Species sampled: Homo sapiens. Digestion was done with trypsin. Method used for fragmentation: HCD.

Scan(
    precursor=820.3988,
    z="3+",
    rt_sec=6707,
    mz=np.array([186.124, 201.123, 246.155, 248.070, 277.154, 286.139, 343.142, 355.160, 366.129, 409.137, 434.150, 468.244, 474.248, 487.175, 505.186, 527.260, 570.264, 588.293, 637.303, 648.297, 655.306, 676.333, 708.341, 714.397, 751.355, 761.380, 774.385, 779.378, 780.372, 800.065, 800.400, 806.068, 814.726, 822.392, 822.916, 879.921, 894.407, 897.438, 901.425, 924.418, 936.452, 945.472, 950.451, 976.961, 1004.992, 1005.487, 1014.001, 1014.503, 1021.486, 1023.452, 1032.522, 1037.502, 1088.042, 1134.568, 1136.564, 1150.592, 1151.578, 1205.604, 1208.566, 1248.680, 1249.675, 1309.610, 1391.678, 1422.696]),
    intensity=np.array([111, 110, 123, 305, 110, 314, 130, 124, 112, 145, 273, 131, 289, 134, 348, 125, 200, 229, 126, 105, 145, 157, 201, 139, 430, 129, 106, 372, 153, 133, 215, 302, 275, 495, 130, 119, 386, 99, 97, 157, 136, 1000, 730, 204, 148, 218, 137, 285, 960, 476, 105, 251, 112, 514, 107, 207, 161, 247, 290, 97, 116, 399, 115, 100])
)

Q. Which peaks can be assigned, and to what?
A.
- 246.155: y2
- 637.303: y5
- 708.341: y6
- 779.378: y7
- 894.407: y8
- 1023.452: y9
- 1208.566: y11
- 1309.610: y12
- 655.306: y12++
- 1422.696: y13
- 945.472: y17++
- 1014.001: y18++
- 676.333: y18+++
- 286.139: b2
- 570.264: b4
- 924.418: b7
- 1037.502: b8
- 1150.592: b9
- 1004.992: y18-H2O++
- 1005.487: y18-NH3++
- 814.726: p-NH3+++
- 355.160: int PEQ
- 468.244: int PEQL
- 1014.503: y18++ 13C

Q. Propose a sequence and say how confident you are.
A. [Carbamyl]-Q[Deamidated]LFHPEQLITGKEDAANNYAR
Certainty: 99%
Competing matches: none